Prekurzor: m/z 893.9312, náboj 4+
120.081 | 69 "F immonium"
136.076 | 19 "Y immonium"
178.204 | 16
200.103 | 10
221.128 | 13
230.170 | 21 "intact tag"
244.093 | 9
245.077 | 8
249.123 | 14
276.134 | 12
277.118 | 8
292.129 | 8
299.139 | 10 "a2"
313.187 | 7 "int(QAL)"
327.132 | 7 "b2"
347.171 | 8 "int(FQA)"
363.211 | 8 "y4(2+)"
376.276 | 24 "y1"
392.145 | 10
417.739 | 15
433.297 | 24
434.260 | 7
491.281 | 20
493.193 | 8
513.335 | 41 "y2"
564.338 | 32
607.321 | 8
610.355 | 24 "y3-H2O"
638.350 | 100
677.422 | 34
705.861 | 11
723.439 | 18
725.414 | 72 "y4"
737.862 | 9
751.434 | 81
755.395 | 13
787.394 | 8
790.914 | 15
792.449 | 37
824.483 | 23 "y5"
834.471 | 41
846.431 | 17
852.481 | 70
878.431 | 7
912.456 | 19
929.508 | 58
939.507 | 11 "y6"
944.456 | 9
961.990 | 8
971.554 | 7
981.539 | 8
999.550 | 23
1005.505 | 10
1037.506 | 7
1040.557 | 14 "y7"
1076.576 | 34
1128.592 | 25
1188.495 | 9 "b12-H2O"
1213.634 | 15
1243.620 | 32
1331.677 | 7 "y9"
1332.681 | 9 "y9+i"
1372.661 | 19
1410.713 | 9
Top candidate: YYGGGYGSTQATFMVFQALAQYQTDVPDHK[+229.1629]
Probability: 0.90
Also possible: none close
Elemental formula: C160[13C]4H235N38[15N]O49S | Calculated monoisotopic mass: 3571.6921 Da | Error: +1.0 ppm | Cleavages seen: 8 of 29 | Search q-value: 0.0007 | From protein: Complement C3 (C3, P01027) | Taxon: Mus musculus | Order not shown by the fragments: G3-Q21, Y22-Q23, P27-D28

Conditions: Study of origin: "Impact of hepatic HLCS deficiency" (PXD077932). Sample source (organism): Mus musculus. Sample conditions: run type: fraction series; material: liver; genotype: Hlcs floxed; time: 24 h fasted; tmt mix: eGFP-injected control and iCre-injected Hlcs liver knockout; fraction: 8. Digestion of the proteins employed trypsin. How were the spectra acquired? On Orbitrap Fusion Lumos, using HCD.